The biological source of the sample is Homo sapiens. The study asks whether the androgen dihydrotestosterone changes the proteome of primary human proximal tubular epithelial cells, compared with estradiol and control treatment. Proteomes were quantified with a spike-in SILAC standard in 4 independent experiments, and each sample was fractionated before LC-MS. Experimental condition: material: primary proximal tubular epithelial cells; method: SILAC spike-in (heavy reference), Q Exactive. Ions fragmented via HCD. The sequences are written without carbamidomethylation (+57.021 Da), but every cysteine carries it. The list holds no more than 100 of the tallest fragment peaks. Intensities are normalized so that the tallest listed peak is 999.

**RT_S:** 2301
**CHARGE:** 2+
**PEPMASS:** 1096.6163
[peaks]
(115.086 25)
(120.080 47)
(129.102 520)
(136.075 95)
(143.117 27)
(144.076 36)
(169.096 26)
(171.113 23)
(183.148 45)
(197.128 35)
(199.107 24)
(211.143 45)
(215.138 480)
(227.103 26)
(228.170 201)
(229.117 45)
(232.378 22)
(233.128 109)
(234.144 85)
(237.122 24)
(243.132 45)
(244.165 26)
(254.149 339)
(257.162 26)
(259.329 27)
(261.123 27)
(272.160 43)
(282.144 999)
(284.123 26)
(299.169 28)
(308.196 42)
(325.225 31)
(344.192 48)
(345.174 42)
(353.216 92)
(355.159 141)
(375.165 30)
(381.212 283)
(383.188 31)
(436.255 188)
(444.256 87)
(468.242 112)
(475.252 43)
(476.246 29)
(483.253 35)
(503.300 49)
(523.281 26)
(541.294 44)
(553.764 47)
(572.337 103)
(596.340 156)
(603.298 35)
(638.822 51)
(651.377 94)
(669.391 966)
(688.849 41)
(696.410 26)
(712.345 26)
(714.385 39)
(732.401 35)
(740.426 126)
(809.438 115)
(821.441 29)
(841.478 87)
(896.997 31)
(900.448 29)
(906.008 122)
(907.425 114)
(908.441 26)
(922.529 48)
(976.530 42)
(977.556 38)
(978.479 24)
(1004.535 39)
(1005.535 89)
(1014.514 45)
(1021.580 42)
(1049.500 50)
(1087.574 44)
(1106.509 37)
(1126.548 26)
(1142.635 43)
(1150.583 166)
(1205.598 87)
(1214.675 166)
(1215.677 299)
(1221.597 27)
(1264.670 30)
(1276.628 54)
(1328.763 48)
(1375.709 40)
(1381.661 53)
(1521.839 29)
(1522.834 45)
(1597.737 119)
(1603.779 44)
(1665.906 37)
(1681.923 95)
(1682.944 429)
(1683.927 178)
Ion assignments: {"y2": 234.144, "y5": 572.337, "y6": 669.391, "y7": 740.426, "y8": 841.478, "y9": 1004.535, "y11": 1214.675, "y15": 1681.923, "y1-H2O": 129.102, "y3-H2O": 344.192, "y3-NH3": 345.174, "y6-H2O": 651.377, "y16-NH3++": 896.997, "int. PPL": 308.196, "int. VKP": 325.225, "int. PEQ": 355.159, "int. PPLQ": 436.255, "int. PEQL": 468.242, "int. PIYT": 475.252, "int. KPEQ": 483.253, "imm. Y": 136.075}
Candidates, best first:
1. [Acetyl]-QLVKPEQLPIYTAPPLQSK | 90%
Modifications: acetylation on the N-terminus; Elemental formula: C102H166N24O29; Theoretical neutral mass: 2191.2253 Da; Explained intensity: 32%; Source protein: MICOS complex subunit MIC27 (APOOL, Q6UXV4); Residues the ladder does not order: Q1-K4, P5-L8, P9-I10, P15-Q17, S18-K19